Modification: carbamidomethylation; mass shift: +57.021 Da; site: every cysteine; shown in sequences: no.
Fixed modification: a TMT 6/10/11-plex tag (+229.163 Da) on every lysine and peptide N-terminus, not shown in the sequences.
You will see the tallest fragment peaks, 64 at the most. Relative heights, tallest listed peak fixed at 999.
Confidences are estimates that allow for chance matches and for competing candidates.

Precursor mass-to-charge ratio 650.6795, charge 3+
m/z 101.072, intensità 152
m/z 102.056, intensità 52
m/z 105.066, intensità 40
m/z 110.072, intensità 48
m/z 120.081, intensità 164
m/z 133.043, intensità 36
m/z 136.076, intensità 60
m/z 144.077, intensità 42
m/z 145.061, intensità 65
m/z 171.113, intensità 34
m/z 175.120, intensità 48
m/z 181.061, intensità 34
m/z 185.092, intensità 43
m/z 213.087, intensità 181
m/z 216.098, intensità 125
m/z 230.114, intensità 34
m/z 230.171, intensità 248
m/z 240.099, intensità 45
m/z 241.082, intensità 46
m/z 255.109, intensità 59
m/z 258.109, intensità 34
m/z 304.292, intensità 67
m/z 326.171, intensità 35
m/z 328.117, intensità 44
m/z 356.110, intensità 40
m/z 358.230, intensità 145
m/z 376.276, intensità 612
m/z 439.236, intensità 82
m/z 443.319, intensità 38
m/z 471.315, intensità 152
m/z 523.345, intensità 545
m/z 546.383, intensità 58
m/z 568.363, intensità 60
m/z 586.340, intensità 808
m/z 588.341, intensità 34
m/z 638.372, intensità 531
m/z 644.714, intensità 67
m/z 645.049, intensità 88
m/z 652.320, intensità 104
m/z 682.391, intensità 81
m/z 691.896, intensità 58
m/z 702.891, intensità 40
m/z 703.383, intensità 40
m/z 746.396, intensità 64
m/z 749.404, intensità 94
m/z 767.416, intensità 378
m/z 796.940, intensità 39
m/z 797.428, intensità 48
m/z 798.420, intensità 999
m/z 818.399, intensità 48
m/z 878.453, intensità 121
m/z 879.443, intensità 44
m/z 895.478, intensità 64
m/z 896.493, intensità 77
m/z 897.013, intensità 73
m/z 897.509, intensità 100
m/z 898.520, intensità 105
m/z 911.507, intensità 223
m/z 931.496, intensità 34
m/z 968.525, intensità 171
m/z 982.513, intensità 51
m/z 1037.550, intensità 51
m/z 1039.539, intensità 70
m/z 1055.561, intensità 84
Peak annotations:
y1: 376.276
y2: 523.345
y3: 638.372
y4: 767.416
y5: 895.478
y6: 982.513
y7: 1039.539
b1: 358.230
b2: 471.315
b3: 586.340
b5: 798.420
b6: 911.507
b7: 968.525
b8: 1055.561
y4-18: 749.404
y5-17: 878.453
y5-18(2+): 439.236
b8-18: 1037.550
a2: 443.319
int GS: 145.061
int LG: 171.113
int DP-28: 185.092
int DP: 213.087
int SQ: 216.098
int QE-28: 230.114
int QE-18: 240.099
int QE: 258.109
int IDP: 326.171
int DPD: 328.117
Q immonium: 101.072
E immonium: 102.056
F immonium: 120.081
intact tag: 230.171
Putative peptide: QIDPDLGSQEDFK
How sure: 0.99
Modifications: only the fixed ones
Calculated mass: 1949.0148 Da
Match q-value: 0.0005
Source protein: Amino acid transporter heavy chain SLC3A2 (Slc3a2, Q794F9)
Species: Rattus norvegicus
Observed mass: 1949.017 Da

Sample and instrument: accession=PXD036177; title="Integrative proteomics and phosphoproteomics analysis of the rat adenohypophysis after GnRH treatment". Derived from Rattus norvegicus. Sample conditions: material: adenohypophysis; multiplexed conditions: negative control and GnRH (gonadorelin) treated. Digest: trypsin. MS/MS on Q Exactive HF, fragmentation by HCD.